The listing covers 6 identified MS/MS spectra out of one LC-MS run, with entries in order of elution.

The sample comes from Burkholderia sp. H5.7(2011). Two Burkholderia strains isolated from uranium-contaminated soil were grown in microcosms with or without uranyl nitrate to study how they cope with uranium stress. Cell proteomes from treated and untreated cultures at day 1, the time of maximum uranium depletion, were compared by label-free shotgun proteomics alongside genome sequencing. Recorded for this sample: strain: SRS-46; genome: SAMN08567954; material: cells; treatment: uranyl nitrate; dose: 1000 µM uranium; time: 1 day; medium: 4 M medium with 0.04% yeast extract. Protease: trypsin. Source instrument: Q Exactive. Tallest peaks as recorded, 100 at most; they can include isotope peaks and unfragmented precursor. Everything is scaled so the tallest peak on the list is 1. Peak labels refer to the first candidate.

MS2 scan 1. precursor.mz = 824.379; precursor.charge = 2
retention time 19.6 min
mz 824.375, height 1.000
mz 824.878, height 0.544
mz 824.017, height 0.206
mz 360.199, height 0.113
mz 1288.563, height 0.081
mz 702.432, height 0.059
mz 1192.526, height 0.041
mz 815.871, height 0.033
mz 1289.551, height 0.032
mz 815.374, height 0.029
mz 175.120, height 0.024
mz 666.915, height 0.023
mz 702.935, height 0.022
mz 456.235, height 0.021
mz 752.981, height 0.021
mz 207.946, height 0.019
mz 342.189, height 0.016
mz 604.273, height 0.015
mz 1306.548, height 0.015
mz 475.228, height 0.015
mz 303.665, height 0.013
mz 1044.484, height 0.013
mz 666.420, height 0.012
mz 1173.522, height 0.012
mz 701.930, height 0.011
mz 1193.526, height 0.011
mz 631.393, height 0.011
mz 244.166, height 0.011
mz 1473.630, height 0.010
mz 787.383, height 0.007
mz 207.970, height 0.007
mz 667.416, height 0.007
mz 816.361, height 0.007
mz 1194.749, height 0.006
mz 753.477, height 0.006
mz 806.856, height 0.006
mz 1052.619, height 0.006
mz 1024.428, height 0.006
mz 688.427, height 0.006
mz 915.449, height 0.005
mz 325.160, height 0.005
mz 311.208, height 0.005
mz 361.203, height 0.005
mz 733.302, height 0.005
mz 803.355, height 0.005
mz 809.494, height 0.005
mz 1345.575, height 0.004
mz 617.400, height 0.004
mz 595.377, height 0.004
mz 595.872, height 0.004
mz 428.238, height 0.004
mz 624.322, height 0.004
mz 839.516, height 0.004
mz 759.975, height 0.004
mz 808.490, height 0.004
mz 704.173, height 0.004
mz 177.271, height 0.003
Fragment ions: y1 +R at 175.120 | y3 +GQ at 360.199 | y4 +D at 475.228 | y5 +E at 604.273 | y6 +E at 733.302 | y8 +YQ at 1024.428 | y10 +PA at 1192.526 | y11 +N at 1306.548 | b4 at 342.189 | b5 +N at 456.235 | b7 +PA at 624.322 | b8 +Y at 787.383 | b9 +Q at 915.449 | b10 +E at 1044.484 | b11 +E at 1173.522 | b12 +D at 1288.563 | b13 +G at 1345.575 | b14 +Q at 1473.630 | y11-NH3 at 1289.551 | b4-NH3 at 325.160 | a5 at 428.238 | p-H2O^2+ at 815.374 | p-NH3^2+ at 815.871 | p^2+ at 824.375 | y3 iso1 at 361.203 | p^2+ iso1 at 824.878 | y10 iso1 at 1193.526
Candidate: AGGRNPAYQEEDGQR (0.99)
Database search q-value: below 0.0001

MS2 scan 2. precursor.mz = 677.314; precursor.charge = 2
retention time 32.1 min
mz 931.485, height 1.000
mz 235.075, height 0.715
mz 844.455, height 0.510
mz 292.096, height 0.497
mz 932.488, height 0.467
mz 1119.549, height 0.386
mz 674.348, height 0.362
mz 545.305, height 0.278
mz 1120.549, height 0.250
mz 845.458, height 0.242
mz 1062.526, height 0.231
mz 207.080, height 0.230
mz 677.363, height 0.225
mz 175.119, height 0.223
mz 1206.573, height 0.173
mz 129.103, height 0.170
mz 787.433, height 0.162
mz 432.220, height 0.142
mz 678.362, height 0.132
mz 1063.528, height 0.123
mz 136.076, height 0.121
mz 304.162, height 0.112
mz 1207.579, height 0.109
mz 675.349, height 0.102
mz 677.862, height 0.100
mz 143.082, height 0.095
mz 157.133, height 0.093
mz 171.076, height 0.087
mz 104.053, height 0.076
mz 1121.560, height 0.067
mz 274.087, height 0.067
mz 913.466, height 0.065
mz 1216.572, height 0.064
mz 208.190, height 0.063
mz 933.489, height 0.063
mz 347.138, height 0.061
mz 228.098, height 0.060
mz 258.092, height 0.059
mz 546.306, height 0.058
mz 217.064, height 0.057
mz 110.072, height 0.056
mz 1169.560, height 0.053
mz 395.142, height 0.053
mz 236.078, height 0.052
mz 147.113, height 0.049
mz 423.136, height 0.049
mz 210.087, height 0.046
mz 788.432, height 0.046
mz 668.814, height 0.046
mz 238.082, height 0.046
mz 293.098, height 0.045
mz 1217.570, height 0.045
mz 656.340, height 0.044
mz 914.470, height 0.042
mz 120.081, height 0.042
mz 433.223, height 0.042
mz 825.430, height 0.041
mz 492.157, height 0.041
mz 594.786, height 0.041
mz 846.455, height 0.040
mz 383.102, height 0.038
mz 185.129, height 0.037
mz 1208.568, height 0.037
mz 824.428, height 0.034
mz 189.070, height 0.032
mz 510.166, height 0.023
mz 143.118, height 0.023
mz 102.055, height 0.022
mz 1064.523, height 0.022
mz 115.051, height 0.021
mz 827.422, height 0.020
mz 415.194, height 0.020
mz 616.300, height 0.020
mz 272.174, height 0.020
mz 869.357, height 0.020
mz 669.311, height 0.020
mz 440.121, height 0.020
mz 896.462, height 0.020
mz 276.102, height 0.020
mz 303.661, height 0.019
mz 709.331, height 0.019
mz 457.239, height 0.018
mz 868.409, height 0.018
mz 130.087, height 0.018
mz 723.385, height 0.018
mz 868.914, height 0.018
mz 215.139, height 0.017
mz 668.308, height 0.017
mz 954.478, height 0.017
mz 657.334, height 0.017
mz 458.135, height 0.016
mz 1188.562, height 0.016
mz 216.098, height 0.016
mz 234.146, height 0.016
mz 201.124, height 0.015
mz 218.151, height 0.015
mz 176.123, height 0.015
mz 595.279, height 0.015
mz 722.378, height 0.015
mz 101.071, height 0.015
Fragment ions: y1 +R at 175.119 | y2 +E at 304.162 | y3 +Q at 432.220 | y4 +L at 545.305 | y5 +E at 674.348 | y6 +L at 787.433 | y7 +G at 844.455 | y8 +S at 931.485 | y9 +M at 1062.526 | y10 +G at 1119.549 | y11 +S at 1206.573 | b2 +M[Oxidation]S at 235.075 | b3 +G at 292.096 | b4 +M at 423.136 | b5 +S at 510.166 | y3-NH3 at 415.194 | y5-H2O at 656.340 | y7-NH3 at 827.422 | y8-H2O^2+ at 457.239 | y11-H2O at 1188.562 | y11-H2O^2+ at 594.786 | y11-NH3^2+ at 595.279 | b2-CH4SO at 171.076 | b2-H2O at 217.064 | b3-CH4SO at 228.098 | b3-H2O at 274.087 | b5-H2O at 492.157 | a2 at 207.080 | a4 at 395.142 | p-H2O^2+ at 668.308 | internal-GM at 189.070 | internal-SGM-H2O at 258.092 | internal-SGM at 276.102 | immonium Q at 101.071 | immonium E at 102.055 | immonium M at 104.053 | y1 iso1 at 176.123 | b2 iso1 at 236.078 | b3 iso1 at 293.098 | y3 iso1 at 433.223 | y4 iso1 at 546.306 | y5 iso1 at 675.349 | y6 iso1 at 788.432 | y7 iso1 at 845.458 | y7 iso2 at 846.455 | y8 iso1 at 932.488 | y8 iso2 at 933.489 | y9 iso1 at 1063.528 | y9 iso2 at 1064.523 | y10 iso1 at 1120.549 | y10 iso2 at 1121.560 | y11 iso1 at 1207.579
Candidate: M[Oxidation]SGMSGLELQER (0.99)
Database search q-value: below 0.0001

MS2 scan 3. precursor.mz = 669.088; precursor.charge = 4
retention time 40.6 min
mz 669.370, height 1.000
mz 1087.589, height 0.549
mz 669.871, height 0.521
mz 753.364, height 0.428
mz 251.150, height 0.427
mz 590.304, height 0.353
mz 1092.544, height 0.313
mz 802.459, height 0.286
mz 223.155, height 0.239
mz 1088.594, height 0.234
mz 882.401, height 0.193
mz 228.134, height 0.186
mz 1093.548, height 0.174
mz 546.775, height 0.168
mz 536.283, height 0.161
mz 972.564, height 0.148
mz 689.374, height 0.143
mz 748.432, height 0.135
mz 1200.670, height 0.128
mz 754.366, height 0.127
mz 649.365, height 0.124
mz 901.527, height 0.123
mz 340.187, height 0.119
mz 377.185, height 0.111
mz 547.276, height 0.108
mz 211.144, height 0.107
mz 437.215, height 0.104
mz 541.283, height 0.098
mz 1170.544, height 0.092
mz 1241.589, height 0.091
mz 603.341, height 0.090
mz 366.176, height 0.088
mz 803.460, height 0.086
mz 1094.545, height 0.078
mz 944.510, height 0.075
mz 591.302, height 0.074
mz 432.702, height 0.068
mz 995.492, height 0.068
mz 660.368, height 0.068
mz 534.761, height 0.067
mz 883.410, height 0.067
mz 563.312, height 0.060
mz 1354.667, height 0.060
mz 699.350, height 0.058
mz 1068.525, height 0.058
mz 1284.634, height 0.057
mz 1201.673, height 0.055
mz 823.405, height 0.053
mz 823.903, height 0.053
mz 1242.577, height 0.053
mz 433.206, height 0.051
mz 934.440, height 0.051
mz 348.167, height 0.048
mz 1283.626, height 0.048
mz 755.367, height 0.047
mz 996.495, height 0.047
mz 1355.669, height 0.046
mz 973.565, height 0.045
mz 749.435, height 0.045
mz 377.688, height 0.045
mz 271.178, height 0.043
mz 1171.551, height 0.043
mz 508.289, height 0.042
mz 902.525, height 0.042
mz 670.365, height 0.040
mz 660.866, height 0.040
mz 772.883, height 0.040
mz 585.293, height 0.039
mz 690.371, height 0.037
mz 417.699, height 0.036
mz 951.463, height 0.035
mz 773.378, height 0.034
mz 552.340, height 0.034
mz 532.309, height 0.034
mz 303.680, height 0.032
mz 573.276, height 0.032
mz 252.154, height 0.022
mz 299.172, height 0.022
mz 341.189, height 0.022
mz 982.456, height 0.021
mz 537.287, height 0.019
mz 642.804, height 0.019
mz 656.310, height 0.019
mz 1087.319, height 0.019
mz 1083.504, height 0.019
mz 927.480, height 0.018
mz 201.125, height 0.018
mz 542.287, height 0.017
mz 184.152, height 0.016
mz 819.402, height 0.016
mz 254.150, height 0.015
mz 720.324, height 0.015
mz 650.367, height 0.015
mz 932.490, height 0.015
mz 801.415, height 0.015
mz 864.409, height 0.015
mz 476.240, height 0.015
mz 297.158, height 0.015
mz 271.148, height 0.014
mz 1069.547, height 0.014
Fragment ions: y5 at 541.283 | y5^2+ at 271.148 | y6 +D at 656.310 | y7 +P at 753.364 | y7^2+ at 377.185 | y8 +E at 882.401 | y9 +L at 995.492 | y10 +P at 1092.544 | y10^2+ at 546.775 | b3 +AGV at 228.134 | b4 +A at 299.172 | y8-H2O^2+ at 432.702 | a4 at 271.178 | internal-EIP at 340.187 | internal-EIP iso1 at 341.189 | y7^2+ iso1 at 377.688 | y8-H2O^2+ iso1 at 433.206 | y5 iso1 at 542.287 | y10^2+ iso1 at 547.276 | y7 iso1 at 754.366 | y7 iso2 at 755.367 | y8 iso1 at 883.410 | y9 iso1 at 996.495 | y10 iso1 at 1093.548 | y10 iso2 at 1094.545
Candidate: AGVASTYVGHPLADEIPLEPDTHGAR (0.90)
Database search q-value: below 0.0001

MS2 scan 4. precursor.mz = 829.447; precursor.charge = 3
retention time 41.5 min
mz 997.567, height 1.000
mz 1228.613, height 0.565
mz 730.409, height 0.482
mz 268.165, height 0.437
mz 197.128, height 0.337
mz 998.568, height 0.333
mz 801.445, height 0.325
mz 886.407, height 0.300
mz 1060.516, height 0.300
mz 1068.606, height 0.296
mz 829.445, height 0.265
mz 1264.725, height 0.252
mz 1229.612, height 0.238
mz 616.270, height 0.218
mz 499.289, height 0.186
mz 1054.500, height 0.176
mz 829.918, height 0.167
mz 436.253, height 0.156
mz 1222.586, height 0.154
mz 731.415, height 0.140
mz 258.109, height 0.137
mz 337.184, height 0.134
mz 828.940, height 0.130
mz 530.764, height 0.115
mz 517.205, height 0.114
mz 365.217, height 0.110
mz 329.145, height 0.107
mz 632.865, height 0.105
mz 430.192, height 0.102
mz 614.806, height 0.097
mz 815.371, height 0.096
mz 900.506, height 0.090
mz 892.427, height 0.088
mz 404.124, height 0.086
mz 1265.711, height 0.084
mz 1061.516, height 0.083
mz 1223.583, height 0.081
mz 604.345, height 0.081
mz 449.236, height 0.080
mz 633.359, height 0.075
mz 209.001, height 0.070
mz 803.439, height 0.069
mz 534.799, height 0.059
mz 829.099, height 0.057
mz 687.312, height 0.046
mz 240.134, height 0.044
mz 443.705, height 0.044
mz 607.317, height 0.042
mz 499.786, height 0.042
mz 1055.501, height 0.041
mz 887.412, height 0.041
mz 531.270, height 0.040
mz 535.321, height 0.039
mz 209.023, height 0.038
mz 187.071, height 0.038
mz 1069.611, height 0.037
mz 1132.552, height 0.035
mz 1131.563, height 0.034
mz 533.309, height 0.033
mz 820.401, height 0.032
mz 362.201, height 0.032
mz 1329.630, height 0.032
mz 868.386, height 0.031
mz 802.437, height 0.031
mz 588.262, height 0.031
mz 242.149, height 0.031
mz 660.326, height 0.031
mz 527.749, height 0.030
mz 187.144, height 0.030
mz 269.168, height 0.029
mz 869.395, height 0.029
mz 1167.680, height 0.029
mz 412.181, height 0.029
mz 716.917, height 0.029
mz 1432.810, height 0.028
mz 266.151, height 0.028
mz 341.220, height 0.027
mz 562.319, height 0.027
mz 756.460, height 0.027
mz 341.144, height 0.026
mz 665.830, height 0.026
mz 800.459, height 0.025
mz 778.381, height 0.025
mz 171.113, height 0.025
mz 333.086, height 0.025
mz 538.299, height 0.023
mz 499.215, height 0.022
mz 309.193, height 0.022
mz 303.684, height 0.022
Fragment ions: y3 +SQK at 362.201 | y18^2+ at 900.506 | b3 +C[Carbamidomethyl]DG at 333.086 | b4 +A at 404.124 | b5 +L at 517.205 | b6 +V at 616.270 | b7 +A at 687.312 | b8 +Q at 815.371 | b9 +A at 886.407 | y11-NH3^2+ at 533.309 | y22-H2O^2+ at 1068.606 | b9-H2O at 868.386 | b9-H2O iso1 at 869.395 | b9 iso1 at 887.412
Candidate: C[Carbamidomethyl]DGALVAQAPQPPVAPVAPAITSQK (0.90)
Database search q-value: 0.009

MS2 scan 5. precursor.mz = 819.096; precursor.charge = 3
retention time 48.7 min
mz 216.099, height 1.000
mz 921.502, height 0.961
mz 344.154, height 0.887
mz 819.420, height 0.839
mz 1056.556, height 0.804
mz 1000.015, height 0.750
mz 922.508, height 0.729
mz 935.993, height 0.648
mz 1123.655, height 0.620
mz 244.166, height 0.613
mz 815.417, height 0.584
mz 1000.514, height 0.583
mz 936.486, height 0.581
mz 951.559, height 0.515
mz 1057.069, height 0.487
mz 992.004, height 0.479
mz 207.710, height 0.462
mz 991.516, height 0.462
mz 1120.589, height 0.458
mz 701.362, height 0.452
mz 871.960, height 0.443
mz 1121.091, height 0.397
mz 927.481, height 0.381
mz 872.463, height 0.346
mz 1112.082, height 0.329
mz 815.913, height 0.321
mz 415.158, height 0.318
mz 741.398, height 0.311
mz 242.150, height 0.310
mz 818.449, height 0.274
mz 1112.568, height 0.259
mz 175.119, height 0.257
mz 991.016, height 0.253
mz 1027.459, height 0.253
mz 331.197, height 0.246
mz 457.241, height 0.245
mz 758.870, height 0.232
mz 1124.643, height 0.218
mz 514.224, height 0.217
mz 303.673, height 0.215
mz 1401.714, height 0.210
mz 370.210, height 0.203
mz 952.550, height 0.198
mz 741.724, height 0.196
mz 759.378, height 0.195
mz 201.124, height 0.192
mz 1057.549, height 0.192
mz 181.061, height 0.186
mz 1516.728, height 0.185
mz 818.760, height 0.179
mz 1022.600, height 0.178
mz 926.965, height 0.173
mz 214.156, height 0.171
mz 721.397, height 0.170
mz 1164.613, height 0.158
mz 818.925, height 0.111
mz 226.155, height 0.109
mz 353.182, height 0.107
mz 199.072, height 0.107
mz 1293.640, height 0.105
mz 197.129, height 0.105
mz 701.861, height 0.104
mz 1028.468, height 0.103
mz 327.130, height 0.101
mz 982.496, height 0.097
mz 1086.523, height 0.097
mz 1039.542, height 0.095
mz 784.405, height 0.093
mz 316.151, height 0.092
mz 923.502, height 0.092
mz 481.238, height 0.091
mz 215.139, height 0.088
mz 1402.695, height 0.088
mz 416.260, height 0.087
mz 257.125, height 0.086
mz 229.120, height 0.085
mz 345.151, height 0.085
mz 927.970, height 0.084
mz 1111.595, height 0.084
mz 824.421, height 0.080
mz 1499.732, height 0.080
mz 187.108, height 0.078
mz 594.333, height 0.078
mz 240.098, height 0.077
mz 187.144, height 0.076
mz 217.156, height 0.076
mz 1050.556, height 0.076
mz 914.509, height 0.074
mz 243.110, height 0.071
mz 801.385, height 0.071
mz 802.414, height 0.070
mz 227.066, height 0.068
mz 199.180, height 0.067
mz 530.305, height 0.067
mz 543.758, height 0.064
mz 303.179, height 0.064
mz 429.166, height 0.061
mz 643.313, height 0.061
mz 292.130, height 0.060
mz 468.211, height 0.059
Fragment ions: y2 +PK at 244.166 | y3 +S at 331.197 | y8 at 914.509 | y12 at 1401.714 | y12^2+ at 701.362 | y13 +D at 1516.728 | y13^2+ at 758.870 | y14^2+ +I at 815.417 | y15^2+ +I at 871.960 | y16^2+ +Q at 935.993 | y17^2+ +Q at 1000.015 | y18^2+ +L at 1056.556 | y19^2+ +Q at 1120.589 | b2 +SQ at 216.099 | b3 +Q at 344.154 | b4 +L at 457.241 | y2-H2O at 226.155 | y13-NH3 at 1499.732 | y16-NH3^2+ at 927.481 | y17-H2O^2+ at 991.016 | y17-NH3^2+ at 991.516 | y19-H2O^2+ at 1111.595 | y19-NH3^2+ at 1112.082 | b2-NH3 at 199.072 | b3-NH3 at 327.130 | b8-H2O at 921.502 | internal-LS at 201.124 | internal-QL-CO at 214.156 | internal-ID at 229.120 | internal-QL at 242.150 | internal-QQ at 257.125 | internal-QQL at 370.210 | y12^2+ iso1 at 701.861 | y13^2+ iso1 at 759.378 | y14^2+ iso1 at 815.913 | y15^2+ iso1 at 872.463 | b8-H2O iso1 at 922.508 | y16^2+ iso1 at 936.486 | y17^2+ iso1 at 1000.514 | y19^2+ iso1 at 1121.091
Candidate: SQQLQQIIDTAWENRAELSPK (0.99)
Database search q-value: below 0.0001

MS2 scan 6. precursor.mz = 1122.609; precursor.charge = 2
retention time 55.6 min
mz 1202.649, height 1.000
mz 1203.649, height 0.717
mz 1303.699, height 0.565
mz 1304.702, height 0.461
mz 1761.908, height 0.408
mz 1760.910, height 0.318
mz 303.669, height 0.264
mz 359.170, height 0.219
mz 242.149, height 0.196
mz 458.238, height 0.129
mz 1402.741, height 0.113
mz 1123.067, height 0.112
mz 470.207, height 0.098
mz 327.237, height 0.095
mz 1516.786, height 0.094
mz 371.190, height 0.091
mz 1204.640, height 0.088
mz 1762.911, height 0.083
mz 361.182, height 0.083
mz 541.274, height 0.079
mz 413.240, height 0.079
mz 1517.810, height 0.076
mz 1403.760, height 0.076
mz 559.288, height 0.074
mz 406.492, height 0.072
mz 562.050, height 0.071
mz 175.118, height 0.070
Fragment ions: y1 +R at 175.118 | y3 +GE at 361.182 | y11 at 1202.649 | y12 +T at 1303.699 | y13 +V at 1402.741 | y14 +N at 1516.786 | y16 +PF at 1760.910 | b3 +LAG at 242.149 | internal-PFN at 359.170 | internal-AGLE at 371.190 | internal-PFNV at 458.238 | internal-PFNVT at 559.288 | y11 iso1 at 1203.649 | y12 iso1 at 1304.702 | y16 iso1 at 1761.908 | y16 iso2 at 1762.911
Candidate: LAGLEPFNVTPGTLFINVGER (0.90)
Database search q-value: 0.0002